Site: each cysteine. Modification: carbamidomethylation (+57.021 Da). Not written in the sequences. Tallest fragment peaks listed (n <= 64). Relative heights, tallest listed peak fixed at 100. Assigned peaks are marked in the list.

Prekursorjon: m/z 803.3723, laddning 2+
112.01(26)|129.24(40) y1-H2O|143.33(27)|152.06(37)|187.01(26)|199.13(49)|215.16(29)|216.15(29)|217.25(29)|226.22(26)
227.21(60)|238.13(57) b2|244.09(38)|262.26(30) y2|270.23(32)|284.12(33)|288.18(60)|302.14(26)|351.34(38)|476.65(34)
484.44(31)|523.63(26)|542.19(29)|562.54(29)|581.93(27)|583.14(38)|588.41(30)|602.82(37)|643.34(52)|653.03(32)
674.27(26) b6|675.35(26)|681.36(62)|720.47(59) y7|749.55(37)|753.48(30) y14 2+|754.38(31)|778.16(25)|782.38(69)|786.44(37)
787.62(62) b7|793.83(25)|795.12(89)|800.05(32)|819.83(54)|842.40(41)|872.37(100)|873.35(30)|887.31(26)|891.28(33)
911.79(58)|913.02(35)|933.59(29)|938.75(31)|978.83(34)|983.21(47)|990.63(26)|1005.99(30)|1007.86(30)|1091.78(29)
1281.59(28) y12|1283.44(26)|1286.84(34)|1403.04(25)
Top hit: (+43.01)-GHSYDALVGLAGCDK
Est. probability: 0.55
Other contenders: anything else 0.45
Neutral mass: 1604.730 Da

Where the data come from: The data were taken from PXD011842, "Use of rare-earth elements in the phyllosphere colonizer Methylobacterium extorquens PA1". The sample analysed here came from Methylorubrum extorquens PA1. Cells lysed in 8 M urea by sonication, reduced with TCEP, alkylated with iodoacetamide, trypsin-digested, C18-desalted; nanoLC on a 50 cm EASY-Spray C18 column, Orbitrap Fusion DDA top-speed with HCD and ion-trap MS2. Sample conditions: strain: PA1; material: bacterial cells. Enzyme used for proteolysis: trypsin. Fragmentation by HCD; spectra measured on Orbitrap Fusion. The fragment scans are low resolution (about ±0.5 m/z).